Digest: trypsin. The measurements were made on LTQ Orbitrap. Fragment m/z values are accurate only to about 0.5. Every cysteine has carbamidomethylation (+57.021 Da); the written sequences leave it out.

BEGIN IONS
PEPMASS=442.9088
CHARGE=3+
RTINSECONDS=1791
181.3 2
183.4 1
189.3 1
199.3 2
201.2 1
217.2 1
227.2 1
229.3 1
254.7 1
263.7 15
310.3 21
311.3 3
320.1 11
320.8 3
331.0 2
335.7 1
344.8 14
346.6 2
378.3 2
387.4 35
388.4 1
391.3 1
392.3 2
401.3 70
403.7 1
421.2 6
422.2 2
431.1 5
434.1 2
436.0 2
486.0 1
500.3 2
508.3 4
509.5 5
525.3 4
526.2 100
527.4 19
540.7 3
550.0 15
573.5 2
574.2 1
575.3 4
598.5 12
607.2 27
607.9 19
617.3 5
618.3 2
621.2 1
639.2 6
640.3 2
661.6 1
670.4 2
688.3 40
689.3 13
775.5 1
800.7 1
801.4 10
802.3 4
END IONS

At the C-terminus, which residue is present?
Arginine [R].

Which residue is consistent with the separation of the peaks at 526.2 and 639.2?
The observed gap, 113.0, agrees with the residue mass of leucine or isoleucine (L/I), 113.1.

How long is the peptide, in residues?
The peptide is 11 residues long.

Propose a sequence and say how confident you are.
1) IDR[+6.0201]PEAISEER[+6.0201] (prob. 99%)

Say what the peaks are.
y2 310.3, y4 526.2, y4(2+) 263.7, y5 639.2, y5(2+) 320.1, y9(2+) 550.0, y10(2+) 607.2, b5 617.3, b6 688.3, b6(2+) 344.8, b7 801.4, b7(2+) 401.3, b9(2+) 509.5, y3-H2O 421.2, y6-H2O(2+) 346.6, y10-H2O(2+) 598.5, b7-H2O(2+) 392.3, y3-H2O iso1 422.2, y4 iso1 527.4, b5 iso1 618.3, y5 iso1 640.3, b6 iso1 689.3, b7 iso1 802.3

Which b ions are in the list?
b5, b6, b7 and b9.

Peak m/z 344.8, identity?
The annotation at m/z 344.8 is b6(2+), which stands for the first 6 residues (IDRPEA), charge 2+.

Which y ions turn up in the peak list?
y2, y4, y5, y9 and y10.

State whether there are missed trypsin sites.
Zero.